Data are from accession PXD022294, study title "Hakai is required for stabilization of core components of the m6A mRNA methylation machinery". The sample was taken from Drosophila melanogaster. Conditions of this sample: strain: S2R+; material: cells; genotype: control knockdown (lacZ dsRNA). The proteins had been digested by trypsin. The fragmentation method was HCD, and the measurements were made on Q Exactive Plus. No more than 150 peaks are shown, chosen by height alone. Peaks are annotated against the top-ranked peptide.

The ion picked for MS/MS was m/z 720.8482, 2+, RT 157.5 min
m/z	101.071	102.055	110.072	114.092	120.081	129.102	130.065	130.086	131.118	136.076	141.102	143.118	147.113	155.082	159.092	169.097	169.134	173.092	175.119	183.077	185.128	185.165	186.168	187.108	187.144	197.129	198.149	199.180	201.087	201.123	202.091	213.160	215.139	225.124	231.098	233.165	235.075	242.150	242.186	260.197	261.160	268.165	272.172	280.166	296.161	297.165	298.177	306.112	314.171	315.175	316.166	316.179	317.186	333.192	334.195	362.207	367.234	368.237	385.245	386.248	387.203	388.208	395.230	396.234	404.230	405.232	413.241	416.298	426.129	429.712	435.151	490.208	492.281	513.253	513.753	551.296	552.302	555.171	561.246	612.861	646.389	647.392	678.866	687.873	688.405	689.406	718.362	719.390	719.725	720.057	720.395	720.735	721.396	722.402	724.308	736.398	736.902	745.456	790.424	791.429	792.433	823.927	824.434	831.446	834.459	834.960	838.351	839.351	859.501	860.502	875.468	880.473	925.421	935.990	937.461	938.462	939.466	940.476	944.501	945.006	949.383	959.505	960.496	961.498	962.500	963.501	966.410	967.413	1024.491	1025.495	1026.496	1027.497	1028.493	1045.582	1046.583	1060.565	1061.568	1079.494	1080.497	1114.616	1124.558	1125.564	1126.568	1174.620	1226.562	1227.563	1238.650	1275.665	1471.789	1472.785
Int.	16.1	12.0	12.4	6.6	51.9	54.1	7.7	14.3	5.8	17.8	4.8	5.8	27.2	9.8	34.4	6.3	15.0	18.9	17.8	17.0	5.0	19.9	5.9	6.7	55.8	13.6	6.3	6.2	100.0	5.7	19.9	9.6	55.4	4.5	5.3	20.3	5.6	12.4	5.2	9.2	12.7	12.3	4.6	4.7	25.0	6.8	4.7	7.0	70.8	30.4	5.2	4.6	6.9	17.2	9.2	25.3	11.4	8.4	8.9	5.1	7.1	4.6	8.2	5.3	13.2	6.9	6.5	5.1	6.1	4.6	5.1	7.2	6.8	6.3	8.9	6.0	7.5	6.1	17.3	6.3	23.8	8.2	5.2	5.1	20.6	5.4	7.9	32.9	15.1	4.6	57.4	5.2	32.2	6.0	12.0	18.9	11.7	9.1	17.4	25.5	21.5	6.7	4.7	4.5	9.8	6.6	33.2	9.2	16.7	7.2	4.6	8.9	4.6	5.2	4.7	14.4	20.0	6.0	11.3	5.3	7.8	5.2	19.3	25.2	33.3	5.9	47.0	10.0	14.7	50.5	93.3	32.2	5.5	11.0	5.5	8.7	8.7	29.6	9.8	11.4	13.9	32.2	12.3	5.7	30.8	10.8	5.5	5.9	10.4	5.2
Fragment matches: 175.119 (y(1)), 490.208 (y(3)), 561.246 (y(4)), 724.308 (y(5)), 838.351 (y(6)), 966.410 (y(7)), 1079.494 (y(8)), 1226.562 (y(9)), 215.139 (b(2)), 362.207 (b(3)), 949.383 (y(7)-NH3), 197.129 (b(2)-H2O), 187.144 (a(2)), 101.071 (immonium Q), 120.081 (immonium F), 136.076 (immonium Y), 839.351 (y(6) iso1), 967.413 (y(7) iso1), 1080.497 (y(8) iso1), 1227.563 (y(9) iso1)
Best hit: TLFLQNYAC(nem)SR
P(correct): 99%
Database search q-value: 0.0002
From protein: Coatomer subunit alpha (alphaCOP, O77285)
Organism: Drosophila melanogaster
Residues the ladder does not order: T1-L2, C9-S10
Probable second peptide in the scan: KLSYPVPVTEWNVTELRK [z=3] - 147.113 (y(1)), 242.186 (b(2)), 416.298 (y(3)), 492.281 (b(4)), 646.389 (y(5)), 688.405 (b(6)), 745.456 (y(6)), 859.501 (y(7)), 1045.582 (y(8)), 1114.616 (b(10)), 1174.620 (y(9)), 1275.665 (y(10)), 1471.789 (y(12))